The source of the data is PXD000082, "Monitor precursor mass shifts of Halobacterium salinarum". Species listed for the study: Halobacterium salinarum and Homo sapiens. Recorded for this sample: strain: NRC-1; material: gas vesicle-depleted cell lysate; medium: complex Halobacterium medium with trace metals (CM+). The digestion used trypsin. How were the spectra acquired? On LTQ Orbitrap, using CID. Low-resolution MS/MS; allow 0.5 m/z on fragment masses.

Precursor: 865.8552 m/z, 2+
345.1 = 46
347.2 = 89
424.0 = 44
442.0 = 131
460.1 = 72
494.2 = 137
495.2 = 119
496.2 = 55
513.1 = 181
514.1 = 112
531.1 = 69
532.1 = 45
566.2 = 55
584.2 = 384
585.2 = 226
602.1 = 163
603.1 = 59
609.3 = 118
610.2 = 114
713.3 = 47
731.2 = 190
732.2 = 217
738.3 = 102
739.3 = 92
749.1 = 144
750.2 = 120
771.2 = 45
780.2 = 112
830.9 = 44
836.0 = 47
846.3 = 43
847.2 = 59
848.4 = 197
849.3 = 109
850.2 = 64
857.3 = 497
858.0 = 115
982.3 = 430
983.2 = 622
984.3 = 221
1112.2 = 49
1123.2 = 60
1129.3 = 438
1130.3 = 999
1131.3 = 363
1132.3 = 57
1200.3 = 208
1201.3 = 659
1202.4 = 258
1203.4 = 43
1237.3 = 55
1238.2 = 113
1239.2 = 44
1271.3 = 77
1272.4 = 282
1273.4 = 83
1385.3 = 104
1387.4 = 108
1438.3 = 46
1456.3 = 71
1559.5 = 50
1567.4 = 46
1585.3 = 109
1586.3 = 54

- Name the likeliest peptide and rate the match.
  - ATGDDAAFDEEDFAEK, 0.99

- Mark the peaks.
  345.1 -> b_4, 347.2 -> y_3, 442.0 -> b_5-H2O, 460.1 -> b_5, 494.2 -> y_4, 513.1 -> b_6-H2O, 531.1 -> b_6, 584.2 -> b_7-H2O, 602.1 -> b_7, 603.1 -> b_7 iso1, 609.3 -> y_5, 731.2 -> b_8-H2O, 738.3 -> y_6, 749.1 -> b_8, 780.2 -> y_14(2+), 846.3 -> b_9-H2O, 847.2 -> b_9-NH3, 982.3 -> y_8, 1129.3 -> y_9, 1200.3 -> y_10, 1237.3 -> b_12, 1271.3 -> y_11

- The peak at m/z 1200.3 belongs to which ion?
  Ion y_10 is the peak at m/z 1200.3: the last 10 residues (AFDEEDFAEK), charge 1+.

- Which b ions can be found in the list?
  b4, b5, b6, b7, b8 and b12.

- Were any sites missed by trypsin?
  Zero.